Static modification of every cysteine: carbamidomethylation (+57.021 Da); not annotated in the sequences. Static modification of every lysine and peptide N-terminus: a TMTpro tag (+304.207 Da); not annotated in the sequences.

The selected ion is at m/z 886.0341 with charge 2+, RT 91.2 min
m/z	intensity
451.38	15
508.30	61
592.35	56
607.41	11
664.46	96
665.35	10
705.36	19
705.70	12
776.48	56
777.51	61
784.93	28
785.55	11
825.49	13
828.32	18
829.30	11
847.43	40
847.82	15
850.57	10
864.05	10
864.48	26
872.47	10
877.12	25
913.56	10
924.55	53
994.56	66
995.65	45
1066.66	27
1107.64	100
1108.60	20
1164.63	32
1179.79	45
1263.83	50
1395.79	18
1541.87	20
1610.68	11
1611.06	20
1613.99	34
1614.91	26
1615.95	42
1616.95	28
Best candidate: ATDLAAFIGVGK (confident, 99%)
Mods: only the fixed ones
Elemental formula: C69[13C]14H137N15[15N]4O22
Intensity explained: 72%
Bond coverage: 10 of 11
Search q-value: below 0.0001
Protein's organism: Streptomyces formicae
Measured neutral mass: 1770.054 Da
Marked peaks: y1 = 451.38; y2 = 508.30; y3 = 607.41; y4 = 664.46; y5 = 777.51; y6 = 924.55; y7 = 995.65; y8 = 1066.66; y9 = 1179.79; y11 = 1395.79; b3 = 592.35; b4 = 705.36; b5 = 776.48; b6 = 847.43; b7 = 994.56; b8 = 1107.64; b9 = 1164.63; b10 = 1263.83; prec-H2O(2+) = 877.12; y4 M+1 = 665.35; b8 M+1 = 1108.60

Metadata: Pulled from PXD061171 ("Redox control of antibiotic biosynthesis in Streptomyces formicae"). Sampled organism(s): Streptomyces formicae. Digest: trypsin. Run on Orbitrap Eclipse, fragmented with CID. MS2 resolution: low (0.5 m/z tolerance).